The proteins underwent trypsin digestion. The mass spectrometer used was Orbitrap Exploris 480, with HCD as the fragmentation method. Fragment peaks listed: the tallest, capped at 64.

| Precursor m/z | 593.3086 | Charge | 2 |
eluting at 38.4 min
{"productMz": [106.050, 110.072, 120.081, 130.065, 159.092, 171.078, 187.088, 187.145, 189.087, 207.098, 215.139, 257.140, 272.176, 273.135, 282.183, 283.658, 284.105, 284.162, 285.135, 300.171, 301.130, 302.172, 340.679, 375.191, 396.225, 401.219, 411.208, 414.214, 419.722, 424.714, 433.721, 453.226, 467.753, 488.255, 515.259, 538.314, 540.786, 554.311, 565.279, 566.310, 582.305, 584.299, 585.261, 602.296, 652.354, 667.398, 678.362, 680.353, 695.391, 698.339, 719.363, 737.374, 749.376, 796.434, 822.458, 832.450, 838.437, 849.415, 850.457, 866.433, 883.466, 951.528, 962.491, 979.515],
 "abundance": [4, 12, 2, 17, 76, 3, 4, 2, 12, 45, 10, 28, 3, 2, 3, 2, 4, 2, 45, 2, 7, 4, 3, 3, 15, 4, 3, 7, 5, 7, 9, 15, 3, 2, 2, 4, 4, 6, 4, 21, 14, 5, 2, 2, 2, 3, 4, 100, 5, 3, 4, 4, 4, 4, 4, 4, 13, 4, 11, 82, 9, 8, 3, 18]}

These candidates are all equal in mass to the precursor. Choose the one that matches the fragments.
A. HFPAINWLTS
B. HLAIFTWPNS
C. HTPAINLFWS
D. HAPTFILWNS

A fits best.

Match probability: 0.99
Identified fragments: 106.050 y1 | 110.072 immonium H | 120.081 immonium F | 159.092 immonium W | 187.145 internal LT-CO | 189.087 y2-H2O | 207.098 y2 | 215.139 internal LT | 257.140 a2 | 272.176 internal WL-CO | 273.135 internal NW-CO | 282.183 internal PAI | 283.658 b5 2+ | 285.135 b2 | 300.171 internal WL | 301.130 internal NW | 302.172 y3-H2O | 340.679 b6 2+ | 396.225 internal PAIN | 401.219 internal WLT | 414.214 internal INW | 424.714 b7-H2O 2+ | 433.721 b7 2+ | 453.226 b4 | 488.255 y4-H2O | 515.259 internal NWLT | 538.314 a5 | 540.786 b9 2+ | 566.310 b5 | 582.305 internal PAINW | 584.299 precursor-H2O 2+ | 602.296 y5-H2O | 652.354 a6 | 680.353 b6 | 695.391 internal PAINWL | 838.437 a7 | 866.433 b7 | 883.466 y8-H2O | 951.528 a8 | 962.491 b8-NH3 | 979.515 b8